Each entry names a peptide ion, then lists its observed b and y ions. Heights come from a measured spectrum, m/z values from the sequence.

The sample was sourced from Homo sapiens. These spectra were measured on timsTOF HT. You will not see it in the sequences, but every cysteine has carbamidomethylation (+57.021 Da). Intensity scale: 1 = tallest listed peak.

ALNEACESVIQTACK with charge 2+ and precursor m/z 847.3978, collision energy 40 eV
299.171|0.86 "b3"
307.143|0.45 "y2"
378.181|1.00 "y3"
428.214|0.67 "b4"
479.228|0.39 "y4"
499.251|0.82 "b5"
607.287|0.40 "y5"
720.371|0.54 "y6"
819.439|0.53 "y7"
1035.514|0.53 "y9"
1087.509|0.78 "b10"
1215.567|0.53 "b11"
1266.582|0.60 "y11"

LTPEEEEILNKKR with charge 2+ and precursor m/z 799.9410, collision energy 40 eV
545.352|1.00 "y4"
658.436|0.64 "y5"
699.320|0.39 "b6"
771.520|0.29 "y6"
828.362|0.31 "b7"
1158.648|0.46 "y9"

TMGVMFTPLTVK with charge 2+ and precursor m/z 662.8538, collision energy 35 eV
290.117|1.00 "b3"
389.185|0.34 "b4"
557.366|0.54 "y5"
658.413|0.21 "y6"
805.482|0.43 "y7"
936.522|0.40 "y8"
1035.591|0.22 "y9"
1092.612|0.60 "y10"

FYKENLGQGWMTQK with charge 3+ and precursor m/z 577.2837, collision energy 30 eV
275.171|0.48 "y2"
311.139|0.54 "b2"
375.684|0.43 "y6++"
376.219|0.67 "y3"
426.716|0.75 "b7++"
490.745|0.65 "b8++"
507.260|1.00 "y4"
519.256|0.33 "b9++"
524.766|0.76 "y9++"
568.277|0.30 "b4"
682.320|0.90 "b5"
693.339|0.26 "y5"
710.356|0.50 "y12++"
750.360|0.55 "y6"
791.888|0.35 "y13++"
792.369|0.69 "b13++"
795.404|0.59 "b6"
852.425|0.37 "b7"
878.419|0.30 "y7"
935.440|0.26 "y8"
980.484|0.22 "b8"
1037.505|0.21 "b9"
1048.524|0.19 "y9"
1291.610|0.61 "y11"

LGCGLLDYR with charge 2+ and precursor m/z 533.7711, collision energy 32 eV
331.143|0.82 "b3"
338.182|0.68 "y2"
453.209|0.50 "y3"
566.293|0.60 "y4"
736.399|0.59 "y6"
896.429|0.52 "y7"
953.451|1.00 "y8"

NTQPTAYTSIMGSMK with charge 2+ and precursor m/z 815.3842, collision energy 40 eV
344.156|1.00 "b3"
365.185|0.59 "y3"
553.247|0.54 "y5"
613.294|0.18 "b6"
854.411|0.40 "y8"
1189.559|0.49 "y11"
1286.612|0.27 "y12"
1414.671|0.31 "y13"

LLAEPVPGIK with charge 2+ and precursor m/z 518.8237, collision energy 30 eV
227.175|0.53 "b2"
298.213|0.26 "b3"
414.271|0.50 "y4"
610.392|0.45 "y6"
739.435|0.14 "y7"
810.472|1.00 "y8"
923.556|0.14 "y9"

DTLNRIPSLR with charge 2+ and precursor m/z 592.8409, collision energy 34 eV
330.166|0.34 "b3"
375.235|0.54 "y3"
444.209|0.20 "b4"
472.288|0.46 "y4"
585.372|0.41 "y5"
600.310|0.19 "b5"
713.394|1.00 "b6"
897.479|0.11 "b8"
968.600|0.20 "y8"
1010.563|0.24 "b9"

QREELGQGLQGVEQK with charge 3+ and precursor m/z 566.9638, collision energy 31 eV
357.182|0.48 "b6++"
404.214|0.36 "y3"
449.723|0.56 "b8++"
503.282|0.23 "y4"
543.252|0.26 "b4"
560.304|1.00 "y5"
598.805|0.47 "b11++"
656.336|0.31 "b5"
688.362|0.57 "y6"
713.358|0.59 "b6"
801.446|0.45 "y7"
841.416|0.32 "b7"
858.468|0.69 "y8"
898.438|0.25 "b8"
1011.522|0.17 "b9"
1043.548|0.28 "y10"

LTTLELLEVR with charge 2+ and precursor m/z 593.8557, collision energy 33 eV
274.187|1.00 "y2"
516.314|0.25 "y4"
558.313|0.76 "b5"
629.398|0.32 "y5"
758.441|0.57 "y6"
871.525|0.37 "y7"
972.572|0.67 "y8"
1073.620|0.86 "y9"

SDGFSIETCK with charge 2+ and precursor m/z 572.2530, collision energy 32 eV
260.088|0.38 "b3"
494.188|0.25 "b5"
537.234|0.76 "y4"
650.318|0.42 "y5"
737.350|1.00 "y6"
884.418|0.35 "y7"
941.440|0.37 "y8"

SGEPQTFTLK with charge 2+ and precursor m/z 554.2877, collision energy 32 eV
361.245|0.23 "y3"
371.156|0.13 "b4"
508.313|0.26 "y4"
609.361|0.18 "y5"
737.419|0.70 "y6"
834.472|1.00 "y7"
963.515|0.25 "y8"
1020.536|0.22 "y9"